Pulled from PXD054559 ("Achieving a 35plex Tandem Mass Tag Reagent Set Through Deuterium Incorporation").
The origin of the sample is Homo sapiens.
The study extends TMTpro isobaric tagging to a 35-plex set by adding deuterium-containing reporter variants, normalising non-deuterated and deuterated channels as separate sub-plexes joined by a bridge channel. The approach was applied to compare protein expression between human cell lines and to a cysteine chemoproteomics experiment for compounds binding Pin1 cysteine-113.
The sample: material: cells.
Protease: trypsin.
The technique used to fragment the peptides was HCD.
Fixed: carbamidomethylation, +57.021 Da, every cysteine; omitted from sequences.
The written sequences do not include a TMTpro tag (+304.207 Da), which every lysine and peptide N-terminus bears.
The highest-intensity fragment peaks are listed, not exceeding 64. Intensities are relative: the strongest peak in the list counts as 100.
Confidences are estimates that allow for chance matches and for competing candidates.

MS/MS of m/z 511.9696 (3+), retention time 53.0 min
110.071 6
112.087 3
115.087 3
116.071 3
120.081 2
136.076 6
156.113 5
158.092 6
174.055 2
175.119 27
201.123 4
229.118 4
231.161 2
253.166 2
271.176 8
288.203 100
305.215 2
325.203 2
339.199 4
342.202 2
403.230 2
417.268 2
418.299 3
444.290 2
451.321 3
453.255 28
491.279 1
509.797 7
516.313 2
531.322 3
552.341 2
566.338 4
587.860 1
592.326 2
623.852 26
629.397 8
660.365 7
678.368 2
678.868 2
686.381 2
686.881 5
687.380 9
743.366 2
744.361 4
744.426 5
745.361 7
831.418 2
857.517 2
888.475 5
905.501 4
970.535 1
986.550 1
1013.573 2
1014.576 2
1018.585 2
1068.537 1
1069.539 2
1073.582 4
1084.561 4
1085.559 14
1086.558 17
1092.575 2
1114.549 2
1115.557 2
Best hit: RSEIDLLDIR
Conf.: confident, 99%
Next best: -
Share of listed intensity explained: 68%
Bond coverage: 9 of 9
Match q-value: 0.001
Taxon: Homo sapiens
Precursor neutral mass: 1532.887 Da
Specificity: one end was not made by the enzyme
Annotated peaks:
m/z 288.203: y2
m/z 453.255: b5^2
m/z 175.119: y1
m/z 623.852: b8^2
m/z 629.397: y5
m/z 271.176: y2-17
m/z 509.797: b6^2
m/z 660.365: b3-17
m/z 158.092: y1-17
m/z 888.475: b5-17
m/z 744.426: y6
m/z 339.199: b3^2
m/z 201.123: internal ID-28
m/z 905.501: b5
m/z 229.118: internal ID
m/z 1073.582: y9
m/z 566.338: b7^2
m/z 112.087: R-17 immonium
m/z 531.322: b2-17
m/z 305.215: whole tag
m/z 857.517: y7
m/z 231.161: b1^2
m/z 516.313: y4
m/z 1018.585: b6
m/z 342.202: internal IDL
m/z 403.230: y3
m/z 986.550: y8